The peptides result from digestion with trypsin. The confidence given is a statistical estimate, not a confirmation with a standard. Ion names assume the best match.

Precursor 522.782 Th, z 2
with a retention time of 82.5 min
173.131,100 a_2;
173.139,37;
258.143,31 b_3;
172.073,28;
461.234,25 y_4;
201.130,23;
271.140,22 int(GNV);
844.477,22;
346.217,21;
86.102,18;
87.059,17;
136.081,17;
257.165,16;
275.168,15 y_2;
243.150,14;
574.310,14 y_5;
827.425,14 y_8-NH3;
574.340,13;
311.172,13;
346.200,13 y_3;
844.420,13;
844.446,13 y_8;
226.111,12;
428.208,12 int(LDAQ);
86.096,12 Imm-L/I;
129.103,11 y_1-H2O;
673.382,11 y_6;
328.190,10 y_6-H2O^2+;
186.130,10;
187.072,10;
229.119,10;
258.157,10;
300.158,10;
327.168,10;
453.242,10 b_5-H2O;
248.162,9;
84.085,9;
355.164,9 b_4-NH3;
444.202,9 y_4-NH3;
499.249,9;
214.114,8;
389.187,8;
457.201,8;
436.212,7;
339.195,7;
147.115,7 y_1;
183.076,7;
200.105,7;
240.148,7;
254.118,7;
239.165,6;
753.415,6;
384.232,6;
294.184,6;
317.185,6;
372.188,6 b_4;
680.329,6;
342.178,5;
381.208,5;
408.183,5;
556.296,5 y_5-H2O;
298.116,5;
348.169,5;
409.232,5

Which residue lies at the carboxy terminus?
Lysine (K).

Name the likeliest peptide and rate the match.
{"SLGNVLDAQK": "99%"}